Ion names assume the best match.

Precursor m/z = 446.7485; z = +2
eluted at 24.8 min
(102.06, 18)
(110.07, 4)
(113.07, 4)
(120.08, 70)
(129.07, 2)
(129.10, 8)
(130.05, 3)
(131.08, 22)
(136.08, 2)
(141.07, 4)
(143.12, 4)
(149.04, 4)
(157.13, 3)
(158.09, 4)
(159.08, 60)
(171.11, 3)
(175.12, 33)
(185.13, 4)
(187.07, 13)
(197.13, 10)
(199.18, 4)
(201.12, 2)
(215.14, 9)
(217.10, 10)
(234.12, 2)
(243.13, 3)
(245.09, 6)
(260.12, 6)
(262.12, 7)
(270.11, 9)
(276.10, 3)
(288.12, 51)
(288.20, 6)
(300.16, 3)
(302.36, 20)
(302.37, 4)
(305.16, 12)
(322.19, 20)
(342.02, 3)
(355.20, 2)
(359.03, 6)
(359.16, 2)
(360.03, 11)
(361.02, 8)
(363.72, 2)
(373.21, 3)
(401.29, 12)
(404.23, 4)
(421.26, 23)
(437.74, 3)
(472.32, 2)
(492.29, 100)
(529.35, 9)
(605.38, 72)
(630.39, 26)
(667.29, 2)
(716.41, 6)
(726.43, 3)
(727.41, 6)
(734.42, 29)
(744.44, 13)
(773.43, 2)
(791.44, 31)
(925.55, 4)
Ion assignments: 175.12 is y1 +R, 322.19 is y2 +F, 421.26 is y3 +V, 492.29 is y4 +A, 605.38 is y5 +I, 734.42 is y6 +E, 791.44 is y7 +G, 159.08 is b2 +TG, 288.12 is b3 +E, 158.09 is y1-17, 305.16 is y2-17, 404.23 is y3-17, 716.41 is y6-18, 773.43 is y7-18, 141.07 is b2-18, 270.11 is b3-18, 131.08 is a2, 260.12 is a3, 437.74 is parent-18^2, 143.12 is int AV-28, 157.13 is int IA-28, 171.11 is int AV, 185.13 is int IA, 187.07 is int GE, 215.14 is int EI-28, 243.13 is int EI, 300.16 is int GEI, 102.06 is imm E, 120.08 is imm F
Assignment: TGEIAVFR
Match confidence: 99%
Runners-up: none
Precursor mass error: +1.2 ppm
Backbone bonds with an ion: 7 of 7
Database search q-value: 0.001
Source protein: Signal peptidase I (lepB-1, Q5ZUD3)
Taxon: Legionella pneumophila

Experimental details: Sample from Legionella pneumophila. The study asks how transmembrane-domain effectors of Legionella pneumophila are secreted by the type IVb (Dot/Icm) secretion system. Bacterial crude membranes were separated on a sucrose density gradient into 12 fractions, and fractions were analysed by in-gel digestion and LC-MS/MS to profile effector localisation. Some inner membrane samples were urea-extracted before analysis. Sucrose gradient membrane fractionation into 12 fractions, optional 8 M urea extraction, SDS-PAGE, in-gel trypsin/chymotrypsin digestion; Easy-nLC 1200 reversed phase 57 or 87 min gradient, Q Exactive HF data-dependent HCD. Digestion: trypsin. Frag. method: HCD.